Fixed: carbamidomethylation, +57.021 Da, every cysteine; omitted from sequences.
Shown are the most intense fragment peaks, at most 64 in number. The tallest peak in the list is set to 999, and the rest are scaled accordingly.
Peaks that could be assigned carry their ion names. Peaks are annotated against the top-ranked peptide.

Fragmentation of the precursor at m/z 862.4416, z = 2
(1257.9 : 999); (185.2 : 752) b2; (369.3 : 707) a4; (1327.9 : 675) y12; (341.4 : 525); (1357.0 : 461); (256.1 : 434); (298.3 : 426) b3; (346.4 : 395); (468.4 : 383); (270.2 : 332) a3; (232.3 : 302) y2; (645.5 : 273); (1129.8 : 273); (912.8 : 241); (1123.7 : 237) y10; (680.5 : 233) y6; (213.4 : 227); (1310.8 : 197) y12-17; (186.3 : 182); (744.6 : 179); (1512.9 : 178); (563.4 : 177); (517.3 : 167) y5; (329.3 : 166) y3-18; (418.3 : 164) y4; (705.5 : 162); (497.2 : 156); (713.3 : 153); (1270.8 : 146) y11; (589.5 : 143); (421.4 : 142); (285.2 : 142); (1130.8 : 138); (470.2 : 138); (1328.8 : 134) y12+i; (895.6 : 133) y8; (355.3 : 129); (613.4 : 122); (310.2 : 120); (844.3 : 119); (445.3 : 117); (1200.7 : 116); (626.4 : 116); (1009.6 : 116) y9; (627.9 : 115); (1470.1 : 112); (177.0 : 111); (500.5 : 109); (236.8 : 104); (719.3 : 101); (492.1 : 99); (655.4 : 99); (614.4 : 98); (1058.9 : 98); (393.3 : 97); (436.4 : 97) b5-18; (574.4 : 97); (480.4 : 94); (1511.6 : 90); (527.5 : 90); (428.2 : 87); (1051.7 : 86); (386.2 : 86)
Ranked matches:
* LALVGFNNSQYVADGR (prob. 0.99)
Molecular formula: C76H118N22O24; Calculated mass: 1722.8689 Da; Precursor mass error: -0.2 ppm; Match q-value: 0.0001; Source protein: Uncharacterized protein (DR_2527, Q9RRG5); Organism: Deinococcus radiodurans; Neutral mass: 1722.869 Da; Order taken from the database: L1-A2, S9-Q10, A13-D14, G15-R16

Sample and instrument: Proteins were proteolysed with trypsin. Peptide fragmentation: HCD. Low-resolution MS/MS; allow 0.5 m/z on fragment masses.